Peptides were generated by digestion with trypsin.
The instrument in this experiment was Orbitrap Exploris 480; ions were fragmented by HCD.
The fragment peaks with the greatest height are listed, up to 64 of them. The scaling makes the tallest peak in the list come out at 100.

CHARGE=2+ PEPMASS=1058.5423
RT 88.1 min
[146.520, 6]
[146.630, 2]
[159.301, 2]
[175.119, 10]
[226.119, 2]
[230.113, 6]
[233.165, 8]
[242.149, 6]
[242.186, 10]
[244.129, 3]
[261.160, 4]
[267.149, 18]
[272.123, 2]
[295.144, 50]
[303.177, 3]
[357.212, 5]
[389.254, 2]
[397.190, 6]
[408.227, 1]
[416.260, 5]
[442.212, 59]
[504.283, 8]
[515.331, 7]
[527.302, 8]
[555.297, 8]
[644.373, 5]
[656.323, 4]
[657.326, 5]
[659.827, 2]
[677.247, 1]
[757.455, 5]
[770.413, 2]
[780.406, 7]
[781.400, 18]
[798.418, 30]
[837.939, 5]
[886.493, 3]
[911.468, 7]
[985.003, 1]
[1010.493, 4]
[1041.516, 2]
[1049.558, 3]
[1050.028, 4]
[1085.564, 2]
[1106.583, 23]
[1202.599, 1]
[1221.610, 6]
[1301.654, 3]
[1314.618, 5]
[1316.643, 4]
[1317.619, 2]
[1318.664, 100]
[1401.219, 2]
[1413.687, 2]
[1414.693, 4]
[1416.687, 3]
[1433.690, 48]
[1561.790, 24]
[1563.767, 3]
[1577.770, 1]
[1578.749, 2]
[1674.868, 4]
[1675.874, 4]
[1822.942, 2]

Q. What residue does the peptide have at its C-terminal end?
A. Arginine, R.

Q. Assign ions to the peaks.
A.
175.119 y1 +R
303.177 y2 +Q
416.260 y3 +L
515.331 y4 +V
644.373 y5 +E
757.455 y6 +I
886.493 y7 +E
1049.558 y8 +Y
1106.583 y9 +G
1221.610 y10 +D
1318.664 y11 +P
1433.690 y12 +D
1561.790 y13 +K
781.400 y13++
1674.868 y14 +I
837.939 y14++
911.468 y15++ +F
985.003 y16++ +F
295.144 b2 +FF
442.212 b3 +F
555.297 b4 +I
798.418 b6 +KD
1010.493 b8 +PD
780.406 b6-H2O
267.149 a2
527.302 a4
1050.028 p-NH3++
233.165 FI-CO internal
242.149 LQ internal
242.186 IK internal
244.129 KD internal
261.160 FI internal
357.212 IKD internal
389.254 FIK internal
408.227 FFI internal
504.283 FIKD internal
1675.874 y14 isotope

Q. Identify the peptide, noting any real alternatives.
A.
* FFFIKDPDGYEIEVLQR - very strong, 99%

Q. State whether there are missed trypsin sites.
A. Cleavage did not occur after K5; the total is 1.